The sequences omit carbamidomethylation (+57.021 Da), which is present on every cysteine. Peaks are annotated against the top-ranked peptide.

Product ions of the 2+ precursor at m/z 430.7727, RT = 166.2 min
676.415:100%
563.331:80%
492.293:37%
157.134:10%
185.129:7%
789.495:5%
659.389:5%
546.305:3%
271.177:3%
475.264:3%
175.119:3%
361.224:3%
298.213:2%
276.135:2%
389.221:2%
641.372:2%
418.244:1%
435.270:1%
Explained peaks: y1 +R at 175.119, y3 +FL at 435.270, y4 +G at 492.293, y5 +A at 563.331, y6 +L at 676.415, y7 +L at 789.495, b2 +AL at 185.129, b3 +L at 298.213, y2-NH3 at 271.177, y3-NH3 at 418.244, y4-NH3 at 475.264, y5-NH3 at 546.305, y6-NH3 at 659.389, a2 at 157.134, int(AGF) at 276.135, int(LAGF) at 389.221
Putative peptide: ALLAGFLR - secure, 99%
PTMs: none | Mass error: +3.3 ppm | Matched intensity: 98% | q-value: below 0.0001 | Measured neutral mass: 859.531 Da | Order taken from the database: F6-L7

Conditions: The study covers Homo sapiens and Toxoplasma gondii RH. The study tests whether the transcription factors AP2XII-1 and AP2XI-2 repress merozoite genes in Toxoplasma tachyzoites. Human fibroblasts were infected with an RH strain in which both factors carry auxin-inducible degrons. The cells were treated with indole-3-acetic acid for 24, 32 or 48 h or mock-treated, and whole-proteome changes were measured in three biological replicates per condition. Proteins were subjected to digestion with trypsin. Acquisition instrument: Q Exactive HF.